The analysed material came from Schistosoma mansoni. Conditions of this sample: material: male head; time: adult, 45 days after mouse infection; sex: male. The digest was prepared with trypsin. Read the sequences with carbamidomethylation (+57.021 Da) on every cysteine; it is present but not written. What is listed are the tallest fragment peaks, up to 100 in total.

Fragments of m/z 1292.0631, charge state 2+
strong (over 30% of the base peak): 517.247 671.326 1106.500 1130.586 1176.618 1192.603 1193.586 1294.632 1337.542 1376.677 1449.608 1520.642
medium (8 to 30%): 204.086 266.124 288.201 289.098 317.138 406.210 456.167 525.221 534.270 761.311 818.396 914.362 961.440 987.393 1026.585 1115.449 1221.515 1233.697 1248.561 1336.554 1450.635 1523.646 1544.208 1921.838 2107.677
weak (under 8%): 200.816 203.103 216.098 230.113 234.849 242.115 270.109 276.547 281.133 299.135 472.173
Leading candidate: STAGTEDSSGGIAIDDCQFHQCVK - fairly high, 90%
Mods: only the fixed ones; Theoretical neutral mass: 2582.1013 Da; Mass error: +4.0 ppm; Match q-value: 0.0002; Protein's organism: Schistosoma mansoni; Residues whose order the peaks leave open: T2-D7, S8-I12, C17-Q18, C22-K24
Ions assigned: y3 (406.210), y4 (534.270), y5 (671.326), y6 (818.396), y8 (1106.500), y9 (1221.515), y10 (1336.554), y11 (1449.608), y12 (1520.642), y17 (1921.838), y17^2 (961.440), y23^2 (1248.561), y4-NH3 (517.247), b3-H2O (242.115), b4-H2O (299.135), internal TAG (230.113), internal HQCV (525.221)